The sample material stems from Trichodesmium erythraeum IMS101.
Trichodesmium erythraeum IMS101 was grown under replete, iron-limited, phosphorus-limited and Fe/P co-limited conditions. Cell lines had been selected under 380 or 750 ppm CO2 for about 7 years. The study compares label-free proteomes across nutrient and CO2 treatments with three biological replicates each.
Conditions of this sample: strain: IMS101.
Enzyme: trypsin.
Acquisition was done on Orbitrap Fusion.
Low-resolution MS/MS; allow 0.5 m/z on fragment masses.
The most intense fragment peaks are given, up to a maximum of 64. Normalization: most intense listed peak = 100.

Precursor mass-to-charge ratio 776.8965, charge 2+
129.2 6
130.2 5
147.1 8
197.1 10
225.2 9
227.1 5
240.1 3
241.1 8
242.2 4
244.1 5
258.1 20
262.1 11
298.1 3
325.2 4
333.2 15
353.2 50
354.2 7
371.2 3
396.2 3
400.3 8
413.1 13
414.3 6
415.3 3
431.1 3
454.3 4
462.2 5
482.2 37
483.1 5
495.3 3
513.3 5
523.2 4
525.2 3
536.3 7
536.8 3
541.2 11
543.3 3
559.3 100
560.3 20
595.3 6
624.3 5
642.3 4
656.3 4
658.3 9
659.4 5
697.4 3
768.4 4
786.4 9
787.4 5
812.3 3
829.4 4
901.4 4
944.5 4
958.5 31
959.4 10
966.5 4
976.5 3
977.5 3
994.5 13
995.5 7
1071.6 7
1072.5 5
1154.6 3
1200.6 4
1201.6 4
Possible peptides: {"[Gln->pyro-Glu]-QIQELGDKVPEADK": "99%"}
Elemental formula: C67H109N17O25; Intensity explained: 76%; Cleavages seen: 12 of 13; Observed mass: 1551.778 Da; Residues the ladder does not order: Q1-I2
Assignments: 147.1 y1, 197.1 a2, 225.2 b2, 244.1 y2-H2O, 262.1 y2, 325.2 a3, 333.2 y3, 353.2 b3, 354.2 b3 iso1, 454.3 a4, 462.2 y4, 482.2 b4, 483.1 b4 iso1, 536.3 y10^2, 541.2 y5-H2O, 559.3 y5, 560.3 y5 iso1, 595.3 b5, 624.3 a6, 658.3 y6, 659.4 y6 iso1, 786.4 y7, 787.4 y7 iso1, 901.4 y8, 958.5 y9, 959.4 y9 iso1, 966.5 a9, 976.5 b9-H2O, 977.5 b9-NH3, 994.5 b9, 995.5 b9 iso1, 1071.6 y10, 1072.5 y10 iso1, 1200.6 y11, 1201.6 y11 iso1